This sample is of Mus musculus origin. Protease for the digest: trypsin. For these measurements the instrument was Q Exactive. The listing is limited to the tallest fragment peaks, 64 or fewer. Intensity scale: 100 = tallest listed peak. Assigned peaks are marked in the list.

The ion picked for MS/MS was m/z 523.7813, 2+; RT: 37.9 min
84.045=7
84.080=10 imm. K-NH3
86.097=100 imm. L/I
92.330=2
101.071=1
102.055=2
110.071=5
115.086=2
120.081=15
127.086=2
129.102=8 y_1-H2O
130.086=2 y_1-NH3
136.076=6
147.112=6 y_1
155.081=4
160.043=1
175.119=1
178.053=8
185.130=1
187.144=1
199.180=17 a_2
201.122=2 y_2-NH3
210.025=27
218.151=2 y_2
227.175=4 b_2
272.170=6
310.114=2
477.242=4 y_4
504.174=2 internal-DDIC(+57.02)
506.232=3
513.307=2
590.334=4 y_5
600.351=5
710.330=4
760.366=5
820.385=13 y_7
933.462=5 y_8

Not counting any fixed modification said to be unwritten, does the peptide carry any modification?
Yes, this peptide has carbamidomethylation on C6.

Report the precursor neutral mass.
1045.548 Da [(m/z − 1.00728) × 2].

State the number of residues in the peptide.
Number of residues: 9.

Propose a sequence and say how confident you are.
ILDDIC(+57.02)VAK (0.99)

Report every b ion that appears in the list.
b2.